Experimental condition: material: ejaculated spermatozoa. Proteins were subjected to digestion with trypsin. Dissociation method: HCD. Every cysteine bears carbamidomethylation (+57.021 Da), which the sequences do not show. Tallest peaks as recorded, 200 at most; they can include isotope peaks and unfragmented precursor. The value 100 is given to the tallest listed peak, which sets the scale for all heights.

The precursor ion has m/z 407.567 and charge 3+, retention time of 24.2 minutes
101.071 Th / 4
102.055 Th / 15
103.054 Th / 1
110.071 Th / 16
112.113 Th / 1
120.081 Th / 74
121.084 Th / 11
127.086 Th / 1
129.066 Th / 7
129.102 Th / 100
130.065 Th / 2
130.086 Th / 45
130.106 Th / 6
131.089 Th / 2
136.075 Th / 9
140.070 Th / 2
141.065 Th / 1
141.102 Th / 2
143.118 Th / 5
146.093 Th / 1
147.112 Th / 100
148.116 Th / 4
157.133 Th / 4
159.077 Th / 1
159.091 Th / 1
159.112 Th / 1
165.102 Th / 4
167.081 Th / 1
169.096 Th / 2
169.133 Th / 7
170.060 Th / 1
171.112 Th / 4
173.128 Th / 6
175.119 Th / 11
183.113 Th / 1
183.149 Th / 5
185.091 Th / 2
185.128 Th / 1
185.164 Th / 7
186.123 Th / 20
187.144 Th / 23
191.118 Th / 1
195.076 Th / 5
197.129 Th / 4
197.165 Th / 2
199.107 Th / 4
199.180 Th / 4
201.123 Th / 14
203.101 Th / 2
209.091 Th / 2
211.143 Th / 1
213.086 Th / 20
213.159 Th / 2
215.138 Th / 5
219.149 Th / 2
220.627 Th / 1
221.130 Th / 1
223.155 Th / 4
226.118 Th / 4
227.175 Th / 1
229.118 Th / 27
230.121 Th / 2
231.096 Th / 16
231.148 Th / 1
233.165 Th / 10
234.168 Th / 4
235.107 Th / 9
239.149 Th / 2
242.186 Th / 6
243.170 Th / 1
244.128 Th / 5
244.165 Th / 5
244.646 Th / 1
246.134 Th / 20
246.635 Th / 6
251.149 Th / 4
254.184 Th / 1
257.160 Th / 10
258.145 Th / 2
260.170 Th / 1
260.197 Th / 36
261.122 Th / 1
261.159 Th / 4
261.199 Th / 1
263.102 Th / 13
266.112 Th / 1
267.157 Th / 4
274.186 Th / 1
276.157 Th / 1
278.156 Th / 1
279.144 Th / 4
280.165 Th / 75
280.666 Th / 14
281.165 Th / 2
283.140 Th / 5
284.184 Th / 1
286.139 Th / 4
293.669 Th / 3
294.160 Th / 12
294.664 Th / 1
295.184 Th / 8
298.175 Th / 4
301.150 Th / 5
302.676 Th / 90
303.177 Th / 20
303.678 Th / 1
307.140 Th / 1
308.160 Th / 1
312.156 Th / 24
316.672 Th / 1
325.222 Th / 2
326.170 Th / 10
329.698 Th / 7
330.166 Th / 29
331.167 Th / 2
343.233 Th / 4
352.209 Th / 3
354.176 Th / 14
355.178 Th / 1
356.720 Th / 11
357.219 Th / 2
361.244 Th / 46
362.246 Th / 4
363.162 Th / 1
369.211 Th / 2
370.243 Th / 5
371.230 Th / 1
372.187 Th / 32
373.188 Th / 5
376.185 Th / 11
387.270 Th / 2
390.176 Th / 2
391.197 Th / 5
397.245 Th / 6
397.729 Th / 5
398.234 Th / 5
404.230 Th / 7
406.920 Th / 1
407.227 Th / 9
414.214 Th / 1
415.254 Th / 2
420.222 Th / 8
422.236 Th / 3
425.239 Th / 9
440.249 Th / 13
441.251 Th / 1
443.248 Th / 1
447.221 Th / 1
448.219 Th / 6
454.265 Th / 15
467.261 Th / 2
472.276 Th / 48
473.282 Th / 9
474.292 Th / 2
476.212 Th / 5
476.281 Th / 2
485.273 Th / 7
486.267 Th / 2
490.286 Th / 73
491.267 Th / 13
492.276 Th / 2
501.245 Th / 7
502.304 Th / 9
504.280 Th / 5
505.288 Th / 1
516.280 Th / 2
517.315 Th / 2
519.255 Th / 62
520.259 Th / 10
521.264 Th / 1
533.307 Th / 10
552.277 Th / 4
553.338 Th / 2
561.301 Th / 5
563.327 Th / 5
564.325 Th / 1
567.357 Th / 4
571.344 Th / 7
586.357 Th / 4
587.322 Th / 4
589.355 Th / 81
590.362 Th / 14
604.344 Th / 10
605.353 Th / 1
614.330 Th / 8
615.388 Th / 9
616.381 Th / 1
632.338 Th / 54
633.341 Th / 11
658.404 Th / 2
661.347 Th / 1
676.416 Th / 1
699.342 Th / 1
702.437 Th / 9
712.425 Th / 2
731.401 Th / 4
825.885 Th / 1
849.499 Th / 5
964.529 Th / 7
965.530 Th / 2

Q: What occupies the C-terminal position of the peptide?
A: Lysine, i.e. K.

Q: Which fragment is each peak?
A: y1 +K at 147.112; y2 +I at 260.197; y3 +T at 361.244; y4 +E at 490.286; y5 +V at 589.355; y5^2 at 295.184; y6 +L at 702.437; y7 +F at 849.499; y8 +D at 964.529; b2 +AG at 129.066; b3 +K at 257.160; b4 +D at 372.187; b5 +F at 519.255; b6 +L at 632.338; b6^2 at 316.672; b7 +V at 731.401; y1-H2O at 129.102; y1-NH3 at 130.086; y2-H2O at 242.186; y2-NH3 at 243.170; y3-H2O at 343.233; y4-H2O at 472.276; y5-H2O at 571.344; b3-H2O at 239.149; b3-H2O^2 at 120.081; b4-H2O at 354.176; b5-H2O at 501.245; b6-H2O at 614.330; b6-NH3^2 at 308.160; a2 at 101.071; a6 at 604.344; int LV-CO at 185.164; int GK at 186.123; int TI-CO at 187.144; int TI-H2O at 197.129; int VE-CO at 201.123; int ET-CO at 203.101; int ET-H2O at 213.086; int LV at 213.159; int TI at 215.138; int VE at 229.118; int ET at 231.096; int FL-CO at 233.165; int DF-CO at 235.107; int KD at 244.128; int FL at 261.159; int DF at 263.102; int GKD at 301.150; int VET-H2O at 312.156; int VET at 330.166; int DFL at 376.185; int KDF at 391.197; int LVET at 443.248; int GKDF at 448.219; int KDFL at 504.280; immonium E at 102.055; y1-H2O M+1 at 130.106; y1-NH3 M+1 at 131.089; y1 M+1 at 148.116; int VE M+1 at 230.121; y2 M+1 at 261.199; int VET M+1 at 331.167; b4-H2O M+1 at 355.178; y3 M+1 at 362.246; b4 M+1 at 373.188; y4-H2O M+1 at 473.282; int KDFL M+1 at 505.288; b5 M+1 at 520.259; b5 M+2 at 521.264; y5 M+1 at 590.362; a6 M+1 at 605.353; b6 M+1 at 633.341; y8 M+1 at 965.530

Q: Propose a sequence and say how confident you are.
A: AGKDFLVETIK
Conf.: 99%

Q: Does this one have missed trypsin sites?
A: 1, located after K3.